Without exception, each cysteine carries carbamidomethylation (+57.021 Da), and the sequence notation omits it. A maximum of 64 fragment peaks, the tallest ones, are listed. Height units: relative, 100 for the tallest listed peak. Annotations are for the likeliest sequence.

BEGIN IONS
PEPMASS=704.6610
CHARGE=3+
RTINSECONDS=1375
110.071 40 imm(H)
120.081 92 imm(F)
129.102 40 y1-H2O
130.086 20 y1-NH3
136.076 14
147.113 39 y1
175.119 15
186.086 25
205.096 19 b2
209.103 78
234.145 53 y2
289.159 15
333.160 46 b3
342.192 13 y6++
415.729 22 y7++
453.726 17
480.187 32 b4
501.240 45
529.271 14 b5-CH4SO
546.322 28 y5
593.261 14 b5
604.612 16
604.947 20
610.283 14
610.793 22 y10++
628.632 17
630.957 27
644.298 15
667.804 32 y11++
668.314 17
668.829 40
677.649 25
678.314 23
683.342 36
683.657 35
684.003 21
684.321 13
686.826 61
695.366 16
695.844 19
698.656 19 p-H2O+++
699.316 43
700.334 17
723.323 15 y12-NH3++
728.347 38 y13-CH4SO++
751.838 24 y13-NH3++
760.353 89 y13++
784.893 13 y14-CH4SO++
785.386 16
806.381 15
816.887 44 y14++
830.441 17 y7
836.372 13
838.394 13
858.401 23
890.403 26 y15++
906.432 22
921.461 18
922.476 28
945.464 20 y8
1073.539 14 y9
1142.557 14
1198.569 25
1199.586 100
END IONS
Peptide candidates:
1) FGQM[Oxidation]LGQNM[Oxidation]QDFHAQISK | firm, 99%
Chemical formula: C90H138N26O29S2
Monoisotopic mass: 2110.9564 Da
Explained intensity: 46%
Order not shown by the fragments: F1-G2, G6-Q7, A14-I16

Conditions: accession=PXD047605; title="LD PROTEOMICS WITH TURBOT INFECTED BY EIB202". Sample species: Scophthalmus maximus. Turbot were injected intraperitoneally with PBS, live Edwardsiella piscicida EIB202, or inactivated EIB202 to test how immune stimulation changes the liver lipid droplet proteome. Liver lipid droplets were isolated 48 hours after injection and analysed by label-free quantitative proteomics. The sample: material: liver lipid droplets; time: 48 hours post-injection; treatment: PBS injection (control). Protease for the digest: trypsin. The fragmentation method was HCD, and the measurements were made on Q Exactive HF.